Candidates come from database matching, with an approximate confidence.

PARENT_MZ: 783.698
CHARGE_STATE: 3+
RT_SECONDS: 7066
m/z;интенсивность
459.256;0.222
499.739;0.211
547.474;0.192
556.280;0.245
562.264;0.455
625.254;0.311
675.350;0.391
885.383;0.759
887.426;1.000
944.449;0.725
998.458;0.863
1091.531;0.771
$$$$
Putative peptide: DLHGDSPYLLM[+15.9949]FGPDICGPGTK
Assignment confidence: 90%
Other contenders: none
Modified residues: oxidation on M11
Elemental formula: C104H157N25O33S2
Intensity explained: 97%
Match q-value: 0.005
Order taken from the database: D1-S6, P7-Y8, P14-D15, G18-K22
Marked peaks:
459.256	y5
562.264	y6
675.350	y7
887.426	y9
944.449	y10
1091.531	y11
625.254	b6
885.383	b8
998.458	b9
499.739	b9 2+
556.280	b10 2+

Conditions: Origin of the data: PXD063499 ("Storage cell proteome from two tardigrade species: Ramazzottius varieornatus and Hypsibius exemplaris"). Species in the dataset: Ramazzottius varieornatus and Hypsibius exemplaris. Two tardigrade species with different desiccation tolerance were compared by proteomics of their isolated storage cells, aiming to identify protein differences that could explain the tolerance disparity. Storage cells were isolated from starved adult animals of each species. Sample conditions: material: storage cells; treatment: starved 48 h. Proteolysis was carried out with trypsin. How were the spectra acquired? On Orbitrap Exploris 480, using HCD.